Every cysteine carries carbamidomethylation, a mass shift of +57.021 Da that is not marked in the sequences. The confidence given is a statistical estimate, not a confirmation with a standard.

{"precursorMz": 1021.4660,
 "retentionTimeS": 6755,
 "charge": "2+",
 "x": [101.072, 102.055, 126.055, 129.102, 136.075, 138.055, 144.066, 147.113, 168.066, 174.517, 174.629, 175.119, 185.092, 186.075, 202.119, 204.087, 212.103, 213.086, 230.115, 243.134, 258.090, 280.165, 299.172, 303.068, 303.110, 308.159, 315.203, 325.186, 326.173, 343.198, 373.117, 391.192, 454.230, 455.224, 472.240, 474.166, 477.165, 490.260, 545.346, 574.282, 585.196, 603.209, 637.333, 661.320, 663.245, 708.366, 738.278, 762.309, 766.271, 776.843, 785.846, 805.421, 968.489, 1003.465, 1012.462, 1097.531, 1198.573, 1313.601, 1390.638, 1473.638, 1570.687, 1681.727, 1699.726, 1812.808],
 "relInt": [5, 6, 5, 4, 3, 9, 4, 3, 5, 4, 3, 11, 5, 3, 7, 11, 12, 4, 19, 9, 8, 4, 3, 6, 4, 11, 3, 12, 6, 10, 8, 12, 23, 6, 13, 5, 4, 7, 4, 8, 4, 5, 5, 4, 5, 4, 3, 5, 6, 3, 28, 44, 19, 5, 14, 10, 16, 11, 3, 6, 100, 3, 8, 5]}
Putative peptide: QTLEPCDTEYPAFVSER
Chance of being right: 99%
Modified residues: only the fixed ones; Elemental formula: C88H132N22O32S; Theoretical neutral mass: 2040.9099 Da; Error: +3.7 ppm; Matched intensity: 78%; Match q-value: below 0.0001; Taxon: Homo sapiens; Observed mass: 2040.917 Da
Annotation:
- 101.072: a1
- 102.055: immonium E
- 136.075: immonium Y
- 175.119: y1
- 202.119: a2
- 212.103: b2-H2O
- 213.086: b2-NH3
- 230.115: b2
- 243.134: LE internal
- 258.090: PC internal
- 315.203: a3
- 325.186: b3-H2O
- 326.173: b3-NH3
- 343.198: b3
- 373.117: PCD internal
- 391.192: y3
- 454.230: b4-H2O
- 472.240: b4
- 474.166: PCDT internal
- 490.260: y4
- 603.209: PCDTE internal
- 637.333: y5
- 708.366: y6
- 766.271: PCDTEY internal
- 776.843: y13-H2O++
- 785.846: y13++
- 805.421: y7
- 968.489: y8
- 1012.462: precursor-H2O++
- 1097.531: y9
- 1198.573: y10
- 1313.601: y11
- 1473.638: y12
- 1570.687: y13
- 1681.727: y14-H2O
- 1699.726: y14
- 1812.808: y15

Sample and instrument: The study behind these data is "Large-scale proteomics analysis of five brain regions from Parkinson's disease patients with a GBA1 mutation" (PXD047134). Species sampled: Homo sapiens. Sample details: material: brain tissue; clinical group: idiopathic Parkinson's disease. Enzyme used for proteolysis: trypsin. The instrument was Q Exactive HF, and the fragmentation method was HCD.